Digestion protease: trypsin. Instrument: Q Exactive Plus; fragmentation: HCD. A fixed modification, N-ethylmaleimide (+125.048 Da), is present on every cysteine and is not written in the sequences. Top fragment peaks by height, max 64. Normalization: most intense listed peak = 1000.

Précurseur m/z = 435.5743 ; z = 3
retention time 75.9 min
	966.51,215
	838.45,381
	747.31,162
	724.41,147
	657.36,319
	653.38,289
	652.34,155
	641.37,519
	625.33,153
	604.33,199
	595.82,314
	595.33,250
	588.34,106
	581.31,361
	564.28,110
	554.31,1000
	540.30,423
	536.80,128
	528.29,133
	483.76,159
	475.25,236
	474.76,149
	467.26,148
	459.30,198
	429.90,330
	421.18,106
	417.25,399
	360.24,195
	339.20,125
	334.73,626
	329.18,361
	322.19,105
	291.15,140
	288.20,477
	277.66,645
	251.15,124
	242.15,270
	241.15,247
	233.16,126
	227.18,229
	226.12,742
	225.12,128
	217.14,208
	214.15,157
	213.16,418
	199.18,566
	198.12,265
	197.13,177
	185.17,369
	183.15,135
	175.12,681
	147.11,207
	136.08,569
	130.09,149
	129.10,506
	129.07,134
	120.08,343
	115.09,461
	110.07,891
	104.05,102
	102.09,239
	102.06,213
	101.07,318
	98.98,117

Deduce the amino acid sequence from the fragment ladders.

The precursor sits at m/z 435.5743 with charge 3+, so the neutral mass is 1303.701 Da.

y series, C-terminal end first, starting from the mass of water plus a proton (19.018):
y1 175.12: +156.10 = R
y2 288.20: +113.08 = L/I
y3 417.25: +129.05 = E
y4 554.31: +137.06 = H
y5 653.38: +99.07 = V
y6 724.41: +71.03 = A
y7 838.45: +114.04 = N
y8 966.51: +128.06 = Q
How far from the last y ion to MH+? 338.20 = residues left unassigned

b ladder, read from the N-terminal end, beginning with a proton (1.007):
b2 226.12: +225.11 = possibly P + Q
b3 339.20: +113.08 = L/I
b4 467.26: +128.06 = Q
b5 581.31: +114.05 = N
b6 652.34: +71.03 = A

These singly charged ions give only part of the sequence: {225.11}LQNAVHELR. Each L may be isoleucine.

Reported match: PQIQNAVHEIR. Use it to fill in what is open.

225.11 = PQ (calculated 225.111)
The whole peptide comes to 1303.700 Da, against 1303.701 measured.

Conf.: very strong, 99%
Peak annotations:
175.12  y1+
288.20  y2+
417.25  y3+
554.31  y4+
277.66  y4++
653.38  y5+
724.41  y6+
838.45  y7+
966.51  y8+
483.76  y8++
540.30  y9++
604.33  y10++
226.12  b2+
339.20  b3+
467.26  b4+
581.31  b5+
652.34  b6+
474.76  y8-H2O++
475.25  y8-NH3++
595.33  y10-H2O++
595.82  y10-NH3++
564.28  b5-NH3+
198.12  a2+
429.90  parent-NH3+++
214.15  QI-CO internal
242.15  QI internal
101.07  immonium Q
102.06  immonium E
110.07  immonium H